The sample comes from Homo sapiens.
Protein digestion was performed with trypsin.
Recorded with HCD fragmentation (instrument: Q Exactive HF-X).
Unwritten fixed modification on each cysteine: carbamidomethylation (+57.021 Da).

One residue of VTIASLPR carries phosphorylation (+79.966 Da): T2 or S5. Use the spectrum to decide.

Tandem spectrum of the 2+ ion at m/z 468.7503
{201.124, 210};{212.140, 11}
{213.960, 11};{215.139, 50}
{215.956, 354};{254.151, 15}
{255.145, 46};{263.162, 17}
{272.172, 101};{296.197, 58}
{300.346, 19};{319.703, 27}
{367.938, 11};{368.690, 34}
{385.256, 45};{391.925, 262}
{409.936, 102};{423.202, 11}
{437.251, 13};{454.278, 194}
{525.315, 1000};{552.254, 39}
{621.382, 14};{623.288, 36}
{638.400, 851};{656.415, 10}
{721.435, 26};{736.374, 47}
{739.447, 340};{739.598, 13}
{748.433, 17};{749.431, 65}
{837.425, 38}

Localized to S5: VTIAS(ph)LPR. There is a fit between b(2)+ at 201.124, y(4)+ at 552.254 and y(6)+ at 736.374 and S5, and none between b(2)+ at 201.124, y(4)+ at 552.254 and y(6)+ at 736.374 and T2.

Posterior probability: 99%
Fragment matches:
- b(2)+, 201.12
- int. TI, 215.14
- y(2)-NH3+, 255.15
- y(5)-H3PO4++, 263.16
- y(2)+, 272.17
- b(3)-H2O+, 296.20
- y(6)-H3PO4++, 319.70
- y(6)++, 368.69
- y(3)+, 385.26
- y(4)-H3PO4+, 454.28
- y(5)-H3PO4+, 525.32
- y(4)+, 552.25
- y(5)+, 623.29
- y(6)-H3PO4+, 638.40
- y(6)+, 736.37
- y(7)-H3PO4+, 739.45
- y(7)+, 837.43